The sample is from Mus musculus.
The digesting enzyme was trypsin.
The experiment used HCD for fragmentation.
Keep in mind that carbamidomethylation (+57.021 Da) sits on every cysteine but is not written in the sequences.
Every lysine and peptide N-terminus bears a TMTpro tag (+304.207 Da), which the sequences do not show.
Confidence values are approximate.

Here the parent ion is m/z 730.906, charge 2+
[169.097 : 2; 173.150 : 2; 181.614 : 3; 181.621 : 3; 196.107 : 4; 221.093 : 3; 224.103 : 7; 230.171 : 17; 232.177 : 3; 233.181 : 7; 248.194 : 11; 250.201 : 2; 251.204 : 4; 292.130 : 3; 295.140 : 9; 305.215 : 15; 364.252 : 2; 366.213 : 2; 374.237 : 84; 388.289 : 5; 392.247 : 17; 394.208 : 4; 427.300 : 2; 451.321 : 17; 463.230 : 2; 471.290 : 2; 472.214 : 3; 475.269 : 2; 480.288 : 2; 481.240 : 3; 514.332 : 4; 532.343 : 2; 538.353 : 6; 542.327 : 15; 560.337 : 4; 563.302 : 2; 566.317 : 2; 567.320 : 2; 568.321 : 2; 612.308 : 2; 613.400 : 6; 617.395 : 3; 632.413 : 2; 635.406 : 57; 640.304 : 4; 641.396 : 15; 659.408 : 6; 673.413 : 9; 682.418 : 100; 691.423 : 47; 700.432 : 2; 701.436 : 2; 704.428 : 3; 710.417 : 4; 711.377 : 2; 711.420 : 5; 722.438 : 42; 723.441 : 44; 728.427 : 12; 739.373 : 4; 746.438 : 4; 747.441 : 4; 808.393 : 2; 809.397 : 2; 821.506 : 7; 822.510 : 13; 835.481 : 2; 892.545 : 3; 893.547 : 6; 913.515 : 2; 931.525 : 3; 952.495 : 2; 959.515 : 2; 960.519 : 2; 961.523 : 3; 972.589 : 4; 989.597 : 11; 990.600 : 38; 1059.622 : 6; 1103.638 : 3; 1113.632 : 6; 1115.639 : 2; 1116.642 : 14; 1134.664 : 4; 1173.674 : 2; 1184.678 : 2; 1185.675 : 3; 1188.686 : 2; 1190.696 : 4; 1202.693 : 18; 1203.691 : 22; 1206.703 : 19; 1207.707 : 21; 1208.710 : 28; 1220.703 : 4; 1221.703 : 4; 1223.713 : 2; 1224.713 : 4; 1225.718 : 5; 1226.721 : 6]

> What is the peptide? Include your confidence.
S(ph)PAVSPSK - confident, 99%

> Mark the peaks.
305.215 = cleaved tag | 451.321 = y(1) | 471.290 = b(2)-H3PO4 | 472.214 = b(1) | 538.353 = y(2) | 542.327 = b(3)-H3PO4 | 612.308 = a(3) | 617.395 = y(3)-H2O | 635.406 = y(3) | 640.304 = b(3) | 641.396 = b(4)-H3PO4 | 704.428 = y(4)-H2O | 711.377 = a(4) | 722.438 = y(4) | 728.427 = b(5)-H3PO4 | 739.373 = b(4) | 808.393 = b(5)-H2O | 821.506 = y(5) | 892.545 = y(6) | 989.597 = y(7)

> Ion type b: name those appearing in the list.
b1, b3 and b4.

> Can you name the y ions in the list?
y1, y2, y3, y4, y5, y6 and y7.

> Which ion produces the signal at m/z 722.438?
Identity of m/z 722.438: y(4) - the last 4 residues (SPSK), charge 1+.

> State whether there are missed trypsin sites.
It has none.